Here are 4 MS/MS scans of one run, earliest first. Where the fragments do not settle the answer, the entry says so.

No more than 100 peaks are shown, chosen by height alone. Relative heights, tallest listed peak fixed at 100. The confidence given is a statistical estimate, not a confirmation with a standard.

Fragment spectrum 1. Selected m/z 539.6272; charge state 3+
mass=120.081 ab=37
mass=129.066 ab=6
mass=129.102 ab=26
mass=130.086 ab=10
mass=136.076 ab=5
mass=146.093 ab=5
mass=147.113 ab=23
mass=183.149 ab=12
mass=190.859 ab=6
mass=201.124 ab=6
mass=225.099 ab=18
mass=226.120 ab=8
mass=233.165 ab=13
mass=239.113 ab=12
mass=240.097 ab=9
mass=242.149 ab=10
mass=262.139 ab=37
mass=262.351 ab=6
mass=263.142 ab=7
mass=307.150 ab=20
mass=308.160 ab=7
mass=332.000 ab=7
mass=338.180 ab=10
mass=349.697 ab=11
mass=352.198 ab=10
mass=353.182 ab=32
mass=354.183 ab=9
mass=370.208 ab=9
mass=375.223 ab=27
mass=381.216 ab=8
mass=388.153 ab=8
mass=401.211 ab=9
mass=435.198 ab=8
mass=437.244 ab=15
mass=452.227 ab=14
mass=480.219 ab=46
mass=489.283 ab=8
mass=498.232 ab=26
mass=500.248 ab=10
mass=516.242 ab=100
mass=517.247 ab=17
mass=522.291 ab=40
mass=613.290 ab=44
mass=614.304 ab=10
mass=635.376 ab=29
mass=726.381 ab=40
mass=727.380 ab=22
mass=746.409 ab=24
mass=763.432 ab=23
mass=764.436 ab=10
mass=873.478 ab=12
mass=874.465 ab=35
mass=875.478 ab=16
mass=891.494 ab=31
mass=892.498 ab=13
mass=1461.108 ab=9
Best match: KNASDPIQQLFLDK (0.99)
Ion assignments:
120.08: imm F
129.10: y1-H2O
130.09: y1-NH3
147.11: y1
226.12: b2-NH3
242.15: IQ internal
262.14: y2
263.14: y2 isotope
307.15: b6^2
370.21: IQQ internal
375.22: y3
401.21: b4
437.24: y7-H2O^2
498.23: b5-H2O
516.24: b5
517.25: b5 isotope
522.29: y4
613.29: b6
635.38: y5
726.38: b7
727.38: b7 isotope
746.41: y6-NH3
763.43: y6
764.44: y6 isotope
873.48: y7-H2O
874.47: y7-NH3
891.49: y7
892.50: y7 isotope

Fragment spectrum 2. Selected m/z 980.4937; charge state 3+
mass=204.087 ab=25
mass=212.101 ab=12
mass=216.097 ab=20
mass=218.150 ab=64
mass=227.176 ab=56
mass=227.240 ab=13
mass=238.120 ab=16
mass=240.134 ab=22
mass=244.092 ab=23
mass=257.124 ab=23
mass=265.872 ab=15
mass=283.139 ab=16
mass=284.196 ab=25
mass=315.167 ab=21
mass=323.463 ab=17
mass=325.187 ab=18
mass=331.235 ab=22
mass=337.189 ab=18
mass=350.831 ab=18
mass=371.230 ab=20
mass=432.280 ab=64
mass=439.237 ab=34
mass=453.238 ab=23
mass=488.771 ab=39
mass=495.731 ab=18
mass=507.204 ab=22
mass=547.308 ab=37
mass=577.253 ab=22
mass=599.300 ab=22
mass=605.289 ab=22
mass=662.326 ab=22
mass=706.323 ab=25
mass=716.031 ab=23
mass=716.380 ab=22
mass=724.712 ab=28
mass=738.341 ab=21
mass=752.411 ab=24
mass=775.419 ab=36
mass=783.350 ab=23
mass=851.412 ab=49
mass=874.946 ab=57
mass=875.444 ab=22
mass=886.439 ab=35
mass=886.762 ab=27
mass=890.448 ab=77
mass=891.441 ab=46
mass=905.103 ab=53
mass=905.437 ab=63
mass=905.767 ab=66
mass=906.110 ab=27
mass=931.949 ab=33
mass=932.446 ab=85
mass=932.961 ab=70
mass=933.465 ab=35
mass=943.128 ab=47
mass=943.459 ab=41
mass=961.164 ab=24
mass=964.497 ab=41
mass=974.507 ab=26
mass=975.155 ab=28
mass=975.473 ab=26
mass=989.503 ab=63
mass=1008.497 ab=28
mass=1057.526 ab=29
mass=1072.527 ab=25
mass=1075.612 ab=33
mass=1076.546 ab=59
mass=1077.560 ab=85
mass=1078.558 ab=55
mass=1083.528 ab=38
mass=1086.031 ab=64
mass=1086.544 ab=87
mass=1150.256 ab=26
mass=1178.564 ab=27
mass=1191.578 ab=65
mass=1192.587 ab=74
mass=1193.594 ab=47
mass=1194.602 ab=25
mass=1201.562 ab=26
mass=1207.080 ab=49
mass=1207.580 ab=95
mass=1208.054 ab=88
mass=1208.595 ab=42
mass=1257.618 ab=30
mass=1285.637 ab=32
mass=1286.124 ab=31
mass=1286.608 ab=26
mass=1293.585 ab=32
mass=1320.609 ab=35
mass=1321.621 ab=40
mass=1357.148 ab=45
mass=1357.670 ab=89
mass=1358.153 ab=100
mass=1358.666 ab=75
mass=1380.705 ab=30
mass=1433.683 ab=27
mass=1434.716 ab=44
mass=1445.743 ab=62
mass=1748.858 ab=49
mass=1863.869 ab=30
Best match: ILGSGVGWGHIN[+0.9840]GEKLEDSVDLDDTIAK (0.90)
Ion assignments:
218.15: y2
227.18: b2
284.20: b3
315.17: GEK internal
331.24: y3
371.23: b4
432.28: y4
547.31: y5
662.33: y6
752.41: b8-H2O
775.42: y7
874.95: b17^2
875.44: b17^2 isotope
890.45: y8
905.10: y26^3
905.44: y26^3 isotope
905.77: y26^3 2nd isotope
906.11: y26^3 3rd isotope
931.95: y17^2
932.45: b18^2
964.50: b10
974.51: parent-H2O^3
989.50: y9
1076.55: y10
1178.56: y21^2
1191.58: y11
1192.59: b12
1193.59: b12 isotope
1194.60: b12 2nd isotope
1207.08: y22^2
1207.58: y22^2 isotope
1320.61: y12
1321.62: y12 isotope
1357.15: y26^2
1433.68: y13

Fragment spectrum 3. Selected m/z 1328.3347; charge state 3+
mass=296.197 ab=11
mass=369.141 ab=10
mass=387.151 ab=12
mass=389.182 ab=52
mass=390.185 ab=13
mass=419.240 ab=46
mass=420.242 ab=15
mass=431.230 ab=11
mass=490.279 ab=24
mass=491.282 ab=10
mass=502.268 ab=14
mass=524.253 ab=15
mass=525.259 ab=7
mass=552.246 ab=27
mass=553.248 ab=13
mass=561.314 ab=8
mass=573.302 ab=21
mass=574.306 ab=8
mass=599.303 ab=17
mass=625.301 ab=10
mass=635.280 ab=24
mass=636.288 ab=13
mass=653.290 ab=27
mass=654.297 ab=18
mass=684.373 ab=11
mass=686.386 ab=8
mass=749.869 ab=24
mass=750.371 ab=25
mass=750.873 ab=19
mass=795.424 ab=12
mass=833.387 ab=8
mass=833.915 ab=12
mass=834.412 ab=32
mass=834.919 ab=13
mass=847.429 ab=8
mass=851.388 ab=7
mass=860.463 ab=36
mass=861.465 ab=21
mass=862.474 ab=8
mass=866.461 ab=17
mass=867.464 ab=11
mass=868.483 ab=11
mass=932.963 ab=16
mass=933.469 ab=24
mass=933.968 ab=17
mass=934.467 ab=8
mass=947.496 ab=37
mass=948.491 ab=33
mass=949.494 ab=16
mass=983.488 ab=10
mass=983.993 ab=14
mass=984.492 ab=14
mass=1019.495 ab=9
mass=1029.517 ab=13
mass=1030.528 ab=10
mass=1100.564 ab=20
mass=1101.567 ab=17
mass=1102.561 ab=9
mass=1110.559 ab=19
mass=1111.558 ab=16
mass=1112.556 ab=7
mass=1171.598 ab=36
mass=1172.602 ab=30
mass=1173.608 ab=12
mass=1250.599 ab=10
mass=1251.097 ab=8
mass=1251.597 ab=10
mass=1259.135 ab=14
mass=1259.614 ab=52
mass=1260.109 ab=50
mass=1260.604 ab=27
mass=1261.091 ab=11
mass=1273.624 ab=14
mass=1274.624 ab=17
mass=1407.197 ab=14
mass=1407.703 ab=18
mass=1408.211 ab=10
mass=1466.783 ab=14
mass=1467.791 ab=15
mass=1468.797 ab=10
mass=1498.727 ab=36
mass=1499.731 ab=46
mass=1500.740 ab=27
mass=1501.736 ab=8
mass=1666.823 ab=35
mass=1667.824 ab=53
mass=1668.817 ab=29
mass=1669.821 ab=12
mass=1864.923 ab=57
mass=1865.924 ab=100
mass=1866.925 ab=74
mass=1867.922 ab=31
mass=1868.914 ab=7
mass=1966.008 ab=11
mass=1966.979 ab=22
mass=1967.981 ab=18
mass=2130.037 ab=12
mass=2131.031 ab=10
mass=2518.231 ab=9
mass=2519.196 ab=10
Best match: no peptide assigned

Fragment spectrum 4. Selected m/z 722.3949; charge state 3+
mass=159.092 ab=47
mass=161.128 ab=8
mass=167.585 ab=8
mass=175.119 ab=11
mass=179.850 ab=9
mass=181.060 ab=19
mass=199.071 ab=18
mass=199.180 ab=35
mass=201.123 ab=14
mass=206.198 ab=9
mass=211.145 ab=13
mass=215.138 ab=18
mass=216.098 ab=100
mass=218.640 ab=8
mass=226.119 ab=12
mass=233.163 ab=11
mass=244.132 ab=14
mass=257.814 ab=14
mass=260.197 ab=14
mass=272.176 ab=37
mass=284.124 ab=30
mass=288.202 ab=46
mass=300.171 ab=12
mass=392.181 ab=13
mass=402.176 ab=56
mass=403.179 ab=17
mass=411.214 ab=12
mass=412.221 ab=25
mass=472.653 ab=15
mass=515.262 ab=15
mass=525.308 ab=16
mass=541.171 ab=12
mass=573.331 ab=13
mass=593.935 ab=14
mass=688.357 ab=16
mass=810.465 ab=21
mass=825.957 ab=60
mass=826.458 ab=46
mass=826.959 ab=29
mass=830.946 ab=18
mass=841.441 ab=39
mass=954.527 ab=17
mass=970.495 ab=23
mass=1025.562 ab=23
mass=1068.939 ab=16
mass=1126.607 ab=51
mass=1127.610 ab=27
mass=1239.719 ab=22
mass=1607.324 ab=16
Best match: SQWLPADKLTALYQE[+14.0157]FIK (0.85)
Ion assignments:
159.09: imm W
199.07: b2-NH3
211.15: LP internal
215.14: LT internal
216.10: b2
260.20: y2
272.18: WL-CO internal
284.12: PAD internal
300.17: WL internal
402.18: b3
403.18: b3 isotope
412.22: y6-H2O^2
515.26: b4
825.96: y14^2
826.46: y14^2 isotope
826.96: y14^2 2nd isotope
841.44: y6
954.53: y7
1025.56: y8
1126.61: y9
1127.61: y9 isotope

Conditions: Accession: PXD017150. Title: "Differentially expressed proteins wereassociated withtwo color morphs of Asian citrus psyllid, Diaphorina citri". Taxon: Diaphorina citri. Proteins were subjected to digestion with trypsin. The mass spectrometer was Q Exactive.